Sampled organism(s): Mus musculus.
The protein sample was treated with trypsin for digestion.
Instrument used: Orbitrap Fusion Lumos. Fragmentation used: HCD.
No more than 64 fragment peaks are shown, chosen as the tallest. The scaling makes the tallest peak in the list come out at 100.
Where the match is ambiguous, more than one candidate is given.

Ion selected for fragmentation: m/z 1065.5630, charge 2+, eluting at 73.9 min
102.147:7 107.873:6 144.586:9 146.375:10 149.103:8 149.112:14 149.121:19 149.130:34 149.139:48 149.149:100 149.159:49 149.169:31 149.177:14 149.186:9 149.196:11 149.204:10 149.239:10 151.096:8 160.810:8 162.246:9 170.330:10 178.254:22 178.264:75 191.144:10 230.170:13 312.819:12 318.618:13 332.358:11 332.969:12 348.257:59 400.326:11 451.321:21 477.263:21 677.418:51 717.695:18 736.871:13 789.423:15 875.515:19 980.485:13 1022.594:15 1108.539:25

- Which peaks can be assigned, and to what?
  451.32 is y_1, 477.26 is b_2, 677.42 is y_3, 875.52 is y_5, 980.49 is b_6, 1022.59 is y_6, 1108.54 is b_7

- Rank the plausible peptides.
    (+304.21)-GDGPWYQFPTPEK(+304.21): very strong

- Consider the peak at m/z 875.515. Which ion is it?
  The peak at m/z 875.515 is the ion y_5, which here means the last 5 residues (PTPEK), charge 1+.

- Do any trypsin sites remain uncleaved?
  None were missed.